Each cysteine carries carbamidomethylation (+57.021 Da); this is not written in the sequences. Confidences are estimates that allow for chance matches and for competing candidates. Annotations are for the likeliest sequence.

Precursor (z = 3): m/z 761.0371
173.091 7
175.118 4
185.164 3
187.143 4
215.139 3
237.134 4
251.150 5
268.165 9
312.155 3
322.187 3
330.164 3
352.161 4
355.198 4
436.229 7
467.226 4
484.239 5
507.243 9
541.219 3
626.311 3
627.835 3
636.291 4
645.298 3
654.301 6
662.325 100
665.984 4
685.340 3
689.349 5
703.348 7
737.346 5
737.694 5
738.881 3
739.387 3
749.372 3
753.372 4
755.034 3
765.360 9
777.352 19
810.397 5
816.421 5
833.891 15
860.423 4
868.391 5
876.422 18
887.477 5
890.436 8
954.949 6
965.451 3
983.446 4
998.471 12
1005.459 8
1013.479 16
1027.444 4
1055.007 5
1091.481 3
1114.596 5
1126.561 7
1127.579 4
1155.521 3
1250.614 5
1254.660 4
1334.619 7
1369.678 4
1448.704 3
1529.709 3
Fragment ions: 175.118 -> y1 +R, 322.187 -> y2 +F, 436.229 -> y3 +N, 662.325 -> y5 +PE, 777.352 -> y6 +D, 876.422 -> y7 +V, 1013.479 -> y8 +H, 507.243 -> y8(2+), 1126.561 -> y9 +L, 1254.660 -> y10 +K, 627.835 -> y10(2+), 1369.678 -> y11 +D, 685.340 -> y11(2+), 1529.709 -> y12 +C, 765.360 -> y12(2+), 833.891 -> y13(2+) +H, 890.436 -> y14(2+) +L, 954.949 -> y15(2+) +E, 998.471 -> y16(2+) +S, 665.984 -> y16(3+), 1055.007 -> y17(2+) +L, 173.091 -> b2 +AT, 1027.444 -> b9, 703.348 -> b12(2+) +KLH, 810.397 -> b14(2+) +VD, 645.298 -> y5-NH3, 268.165 -> b3-H2O, 355.198 -> b4-H2O, 484.239 -> b5-H2O, 1250.614 -> b11-H2O, 626.311 -> b11-NH3(2+), 755.034 -> parent-H2O(3+), 187.143 -> internal TL-CO, 215.139 -> internal TL, 237.134 -> internal HV, 251.150 -> internal LH, 312.155 -> internal VDP, 330.164 -> internal LSE, 352.161 -> internal HVD, 467.226 -> internal SELH, 541.219 -> internal HCDK
ID: ATLSELHCDKLHVDPENFR [0.99]
Formula: C98H153N29O32S
Precursor error: -2.7 ppm
Matched intensity: 78%
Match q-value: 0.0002
Protein's organism: Homo sapiens
Termini: one end was not made by the enzyme
Order not shown by the fragments: A1-T2, P15-E16

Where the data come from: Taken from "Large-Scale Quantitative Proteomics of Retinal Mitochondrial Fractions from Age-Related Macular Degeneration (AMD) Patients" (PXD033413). Sample origin: Homo sapiens. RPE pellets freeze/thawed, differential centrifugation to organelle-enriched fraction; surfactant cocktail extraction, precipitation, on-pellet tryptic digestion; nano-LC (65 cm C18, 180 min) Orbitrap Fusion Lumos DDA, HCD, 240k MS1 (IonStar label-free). Recorded for this sample: material: retinal pigment epithelium, organelle-enriched fraction; clinical group: early AMD (Minnesota Grading System stage 2). Protease used: trypsin. MS/MS acquired on Orbitrap Fusion Lumos.